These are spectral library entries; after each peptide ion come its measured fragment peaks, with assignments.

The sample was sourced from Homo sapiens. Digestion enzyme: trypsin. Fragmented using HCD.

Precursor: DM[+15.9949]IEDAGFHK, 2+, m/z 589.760
• 110.071 : 22.7 = immonium H
• 116.070 : 2.9
• 120.080 : 4.0 = immonium F
• 129.102 : 7.7 = y1-18
• 130.086 : 7.5 = y1-17
• 136.076 : 6.0
• 143.081 : 2.6
• 147.113 : 13.5 = y1
• 154.050 : 3.3
• 156.076 : 3.3
• 161.092 : 5.0
• 171.076 : 34.4
• 175.119 : 3.4
• 176.037 : 5.9
• 181.061 : 2.9
• 182.045 : 64.7
• 189.088 : 3.9
• 199.071 : 20.2 = b2-64
• 207.111 : 2.7
• 215.139 : 3.5 = internal IE-28
• 221.059 : 5.5
• 233.132 : 2.7
• 243.134 : 2.3 = internal IE
• 245.059 : 2.6 = b2-18
• 246.043 : 24.6
• 263.069 : 100.0 = b2
• 266.163 : 10.7 = y2-18
• 284.173 : 29.2 = y2
• 312.155 : 3.9 = b3-64
• 330.151 : 2.2
• 331.199 : 4.0
• 376.153 : 8.5 = b3
• 431.242 : 5.7 = y3
• 441.195 : 2.8 = b4-64
• 458.726 : 4.2 = y8^2+
• 484.708 : 2.6
• 488.260 : 14.2 = y4
• 528.224 : 3.8
• 532.246 : 4.9 = y9^2+
• 539.747 : 3.1
• 540.237 : 3.5
• 548.756 : 9.4
• 557.760 : 18.4 = p-64^2+
• 559.298 : 25.7 = y5
• 629.269 : 3.1
• 656.318 : 4.1 = y6-18
• 657.255 : 8.2
• 674.325 : 31.1 = y6
• 675.339 : 8.1
• 684.284 : 2.5 = b7-64
• 742.347 : 4.8
• 753.369 : 4.3
• 770.344 : 5.1
• 778.312 : 2.5
• 785.354 : 18.8 = y7-18
• 788.358 : 2.6
• 803.367 : 63.7 = y7
• 813.351 : 4.5
• 831.336 : 2.4
• 898.440 : 5.6 = y8-18
• 901.454 : 3.4
• 916.451 : 66.3 = y8
• 926.442 : 2.7
• 988.479 : 3.7
Estimated confidence: 0.99

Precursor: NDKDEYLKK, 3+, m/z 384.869
• 117.793 : 3.6
• 129.103 : 100.0 = y1-18
• 130.087 : 12.7 = y1-17
• 136.076 : 57.6 = immonium Y
• 136.085 : 5.1
• 147.113 : 22.6 = y1
• 152.515 : 3.9
• 175.120 : 5.8
• 177.283 : 3.8
• 209.093 : 9.9
• 213.634 : 4.8
• 226.120 : 22.7
• 239.164 : 4.4
• 242.188 : 6.5 = internal LK
• 244.130 : 5.8 = internal DK
• 245.078 : 4.9 = internal DE
• 247.109 : 7.5
• 257.198 : 9.7 = y2-18
• 274.194 : 4.7
• 275.210 : 22.9 = y2
• 276.183 : 5.3 = y4^2+
• 312.631 : 5.1
• 331.698 : 9.9 = y5-18^2+
• 359.162 : 5.9
• 369.142 : 5.7
• 388.295 : 10.8 = y3
• 408.143 : 8.6 = internal DEY
• 453.754 : 7.3 = y7-17^2+
• 456.179 : 5.6 = b4-17
• 462.265 : 25.7 = y7^2+
• 519.780 : 31.9 = y8^2+
• 551.359 : 9.3 = y4
• 795.429 : 23.3 = y6
Estimated confidence: 0.99